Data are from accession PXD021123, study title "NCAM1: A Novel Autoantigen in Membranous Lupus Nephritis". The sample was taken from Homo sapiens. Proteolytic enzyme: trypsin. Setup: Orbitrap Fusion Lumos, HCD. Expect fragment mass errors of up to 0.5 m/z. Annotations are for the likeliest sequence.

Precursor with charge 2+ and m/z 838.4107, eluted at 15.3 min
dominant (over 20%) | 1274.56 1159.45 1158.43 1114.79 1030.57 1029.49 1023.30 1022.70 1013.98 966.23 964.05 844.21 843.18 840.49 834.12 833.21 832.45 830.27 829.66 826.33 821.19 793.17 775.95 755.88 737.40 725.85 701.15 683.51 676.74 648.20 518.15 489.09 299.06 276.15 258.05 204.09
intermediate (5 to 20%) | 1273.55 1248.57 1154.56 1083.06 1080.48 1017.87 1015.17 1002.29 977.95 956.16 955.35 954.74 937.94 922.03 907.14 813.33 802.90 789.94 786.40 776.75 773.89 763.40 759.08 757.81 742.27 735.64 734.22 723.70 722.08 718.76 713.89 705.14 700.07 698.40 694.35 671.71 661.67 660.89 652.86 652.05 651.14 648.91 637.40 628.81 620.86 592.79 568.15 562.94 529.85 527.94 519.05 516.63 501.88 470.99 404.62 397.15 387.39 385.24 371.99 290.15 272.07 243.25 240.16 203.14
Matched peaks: 203.14 b2, 272.07 b3-18, 276.15 y2, 290.15 b3, 518.15 y4, 562.94 b5, 705.14 b6, 737.40 y12(2+), 802.90 y13(2+), 830.27 parent-17(2+), 833.21 b7, 834.12 b7 isotope, 843.18 y7, 1029.49 b9, 1158.43 b10, 1273.55 y10
Interpretation: AMSLC[+57.0215]K[+14.0157]QPVENQEK
Conf.: 0.90
Chemical formula: C69H118N20O24S2 | Monoisotopic mass: 1674.8069 Da | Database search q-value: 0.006 | Organism: Homo sapiens | Precursor neutral mass: 1674.807 Da